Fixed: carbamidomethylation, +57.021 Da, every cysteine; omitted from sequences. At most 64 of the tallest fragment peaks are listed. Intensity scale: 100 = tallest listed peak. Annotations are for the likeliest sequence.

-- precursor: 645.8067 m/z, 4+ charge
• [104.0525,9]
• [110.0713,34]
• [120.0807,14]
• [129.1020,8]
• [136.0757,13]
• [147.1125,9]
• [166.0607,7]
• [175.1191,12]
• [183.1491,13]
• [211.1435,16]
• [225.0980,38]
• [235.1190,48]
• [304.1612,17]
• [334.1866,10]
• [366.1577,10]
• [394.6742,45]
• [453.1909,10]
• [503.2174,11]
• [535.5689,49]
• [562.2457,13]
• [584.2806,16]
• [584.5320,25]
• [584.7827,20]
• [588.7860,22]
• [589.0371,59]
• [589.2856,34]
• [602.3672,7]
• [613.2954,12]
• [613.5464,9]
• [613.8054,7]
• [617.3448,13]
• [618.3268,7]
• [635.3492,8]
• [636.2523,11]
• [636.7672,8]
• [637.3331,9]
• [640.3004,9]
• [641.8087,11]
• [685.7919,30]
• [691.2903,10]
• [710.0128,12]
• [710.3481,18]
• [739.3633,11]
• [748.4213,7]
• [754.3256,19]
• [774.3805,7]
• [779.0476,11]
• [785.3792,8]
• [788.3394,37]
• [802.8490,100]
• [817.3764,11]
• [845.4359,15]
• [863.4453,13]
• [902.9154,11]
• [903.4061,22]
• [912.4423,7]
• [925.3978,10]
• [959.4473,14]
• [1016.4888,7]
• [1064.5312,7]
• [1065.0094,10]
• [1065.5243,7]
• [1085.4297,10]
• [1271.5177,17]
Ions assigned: 802.85: y12 2+, 589.04: y19 4+ M+1, 535.57: y12 3+, 235.12: internal PH, 394.67: y6 2+, 225.10: internal HS, 788.34: y6, 110.07: H immonium, 589.29: y19 4+ M+2, 685.79: y10 2+, 903.41: y14 2+ M+1, 588.79: y19 4+, 754.33: y11 2+, 710.35: y17 3+ M+1, 304.16: y2, 1271.52: y9, 211.14: internal PL, 845.44: b8-H2O, 959.45: y15 2+, 863.45: b8, 562.25: y4, 183.15: internal PL-CO, 175.12: y1, 710.01: y17 3+, 902.92: y14 2+, 636.25: y9 2+, 503.22: y11 3+, 691.29: y5, 334.19: internal PHV, 1085.43: y8, 453.19: b4, 925.40: y7, 366.16: b3, 104.05: M immonium
Interpretation: MPHSPLISIPHVWCHPEEEER 99%
Modified residues: only the fixed ones
Error: -2.8 ppm
Share of listed intensity explained: 72%
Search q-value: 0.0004
Order not shown by the fragments: M1-P2, P5-L6

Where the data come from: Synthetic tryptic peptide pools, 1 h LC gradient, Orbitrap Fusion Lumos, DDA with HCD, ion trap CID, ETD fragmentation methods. Fragmentation = HCD. These are synthetic peptides, not a digest.